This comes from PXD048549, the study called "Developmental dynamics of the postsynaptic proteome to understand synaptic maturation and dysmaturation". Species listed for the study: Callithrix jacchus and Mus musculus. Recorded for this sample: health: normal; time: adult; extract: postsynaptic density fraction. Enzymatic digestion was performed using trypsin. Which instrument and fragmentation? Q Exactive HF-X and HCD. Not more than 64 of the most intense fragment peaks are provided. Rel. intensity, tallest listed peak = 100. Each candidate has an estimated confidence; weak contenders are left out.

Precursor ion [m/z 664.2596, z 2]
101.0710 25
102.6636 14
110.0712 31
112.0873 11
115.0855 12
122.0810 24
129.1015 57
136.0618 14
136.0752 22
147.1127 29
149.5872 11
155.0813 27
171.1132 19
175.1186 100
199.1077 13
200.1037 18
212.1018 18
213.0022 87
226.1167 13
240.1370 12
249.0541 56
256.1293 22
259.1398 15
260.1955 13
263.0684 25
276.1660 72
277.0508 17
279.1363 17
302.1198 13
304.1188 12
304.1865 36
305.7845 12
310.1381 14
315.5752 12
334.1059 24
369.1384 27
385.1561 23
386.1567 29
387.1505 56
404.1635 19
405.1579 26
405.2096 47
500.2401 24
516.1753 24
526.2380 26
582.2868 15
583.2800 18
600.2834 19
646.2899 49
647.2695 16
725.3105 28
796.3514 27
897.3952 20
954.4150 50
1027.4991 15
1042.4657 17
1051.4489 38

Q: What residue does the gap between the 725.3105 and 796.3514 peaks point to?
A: The two peaks differ by 71.0409; this matches alanine (A), residue mass 71.0371.

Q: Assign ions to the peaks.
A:
| m/z | ion |
|---|---|
| 175.1186 | y1 |
| 725.3105 | y5 |
| 796.3514 | y6 |
| 897.3952 | y7 |
| 954.4150 | y8 |
| 526.2380 | y9^2 |
| 277.0508 | b2 |
| 249.0541 | a2 |
| 256.1293 | PGT internal |
| 112.0873 | Imm-R-17 |
| 136.0752 | Imm-Y |

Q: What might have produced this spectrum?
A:
  DC(+58.01)PGTAEEYER - 99%

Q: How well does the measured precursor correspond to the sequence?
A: The theoretical m/z is 664.2590, which gives an error of +0.9 ppm.

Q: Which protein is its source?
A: Cytoplasmic FMR1-interacting protein 2 (Cyfip2, Q5SQX6, Mus musculus), residues 426 to 436 (other genes whose proteins hold it: 1).

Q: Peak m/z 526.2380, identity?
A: The peak at m/z 526.2380 is y9^2: the last 9 residues (PGTAEEYER), charge 2+.